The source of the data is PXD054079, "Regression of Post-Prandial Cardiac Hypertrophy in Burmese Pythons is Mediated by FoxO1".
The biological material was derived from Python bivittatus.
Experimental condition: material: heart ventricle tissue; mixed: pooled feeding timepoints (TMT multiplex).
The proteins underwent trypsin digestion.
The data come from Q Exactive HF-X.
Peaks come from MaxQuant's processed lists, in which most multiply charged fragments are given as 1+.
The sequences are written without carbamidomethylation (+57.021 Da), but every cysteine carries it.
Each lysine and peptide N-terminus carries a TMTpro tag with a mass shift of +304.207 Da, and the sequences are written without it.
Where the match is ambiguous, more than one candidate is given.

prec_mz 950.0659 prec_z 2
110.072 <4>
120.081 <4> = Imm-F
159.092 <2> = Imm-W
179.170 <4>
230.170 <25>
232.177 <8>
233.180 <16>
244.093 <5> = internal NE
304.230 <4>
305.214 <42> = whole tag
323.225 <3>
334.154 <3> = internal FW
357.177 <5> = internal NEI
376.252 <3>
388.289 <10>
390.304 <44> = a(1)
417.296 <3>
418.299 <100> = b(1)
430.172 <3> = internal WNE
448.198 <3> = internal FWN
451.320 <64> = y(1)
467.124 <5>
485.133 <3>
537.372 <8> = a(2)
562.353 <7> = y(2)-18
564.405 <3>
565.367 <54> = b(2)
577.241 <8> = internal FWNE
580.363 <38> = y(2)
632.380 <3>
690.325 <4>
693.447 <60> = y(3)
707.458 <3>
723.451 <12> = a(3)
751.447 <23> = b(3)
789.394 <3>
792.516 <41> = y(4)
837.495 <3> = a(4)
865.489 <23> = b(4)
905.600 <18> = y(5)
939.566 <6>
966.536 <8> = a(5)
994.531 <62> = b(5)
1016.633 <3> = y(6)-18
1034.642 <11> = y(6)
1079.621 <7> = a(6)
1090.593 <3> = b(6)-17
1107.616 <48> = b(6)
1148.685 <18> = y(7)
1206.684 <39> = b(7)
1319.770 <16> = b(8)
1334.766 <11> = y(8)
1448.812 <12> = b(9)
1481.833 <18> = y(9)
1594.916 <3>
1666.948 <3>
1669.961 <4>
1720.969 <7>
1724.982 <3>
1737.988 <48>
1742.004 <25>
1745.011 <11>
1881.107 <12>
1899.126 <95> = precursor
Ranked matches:
1) IFWNEIVLEK (0.99)
Chemical formula: C79[13C]14H145N15[15N]4O22; Mass error: +0.5 ppm; Share of listed intensity explained: 81%; Source protein: Catechol O-methyltransferase (COMT, A0A9F5IK05); Location: 36-45; Species: Python bivittatus; Measured neutral mass: 1898.117 Da; Order not fixed by the main ion series: none